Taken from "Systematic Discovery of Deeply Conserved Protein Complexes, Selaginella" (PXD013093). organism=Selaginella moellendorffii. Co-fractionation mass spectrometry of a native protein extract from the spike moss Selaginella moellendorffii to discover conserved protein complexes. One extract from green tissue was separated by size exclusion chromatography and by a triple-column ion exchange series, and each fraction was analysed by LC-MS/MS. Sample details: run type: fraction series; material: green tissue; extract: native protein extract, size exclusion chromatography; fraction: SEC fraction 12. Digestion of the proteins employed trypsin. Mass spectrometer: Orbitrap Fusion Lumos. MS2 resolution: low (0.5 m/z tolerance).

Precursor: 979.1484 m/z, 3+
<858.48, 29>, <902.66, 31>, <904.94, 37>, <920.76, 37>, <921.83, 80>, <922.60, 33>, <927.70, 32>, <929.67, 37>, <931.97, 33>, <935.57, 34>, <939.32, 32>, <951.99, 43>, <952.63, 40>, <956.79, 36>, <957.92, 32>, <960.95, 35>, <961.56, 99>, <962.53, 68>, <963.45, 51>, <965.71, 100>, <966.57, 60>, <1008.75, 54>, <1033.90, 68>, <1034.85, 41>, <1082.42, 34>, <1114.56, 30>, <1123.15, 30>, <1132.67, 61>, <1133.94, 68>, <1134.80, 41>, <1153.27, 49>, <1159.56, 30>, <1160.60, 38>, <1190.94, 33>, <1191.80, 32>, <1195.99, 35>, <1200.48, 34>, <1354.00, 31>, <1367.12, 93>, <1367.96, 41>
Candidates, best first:
* TAIESGITFLDTADM(ox)YGPYTNEILVGK 90%
Mods: oxidation on M15
Precursor mass error: +0.9 ppm
Share of listed intensity explained: 31%
Bonds covered: 8 of 26
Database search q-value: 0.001
Observed mass: 2934.423 Da
Order not shown by the fragments: T1-I7, D11-M15, P18-V25, G26-K27
Ion assignments:
* 920.76 = b9+
* 1008.75 = y18++
* 1033.90 = b10+
* 1034.85 = b10+ isotope
* 1082.42 = y19++
* 1132.67 = y20++
* 1133.94 = y10+
* 1134.80 = y10+ isotope
* 1190.94 = y11+
* 1354.00 = y12+
* 1367.12 = b25++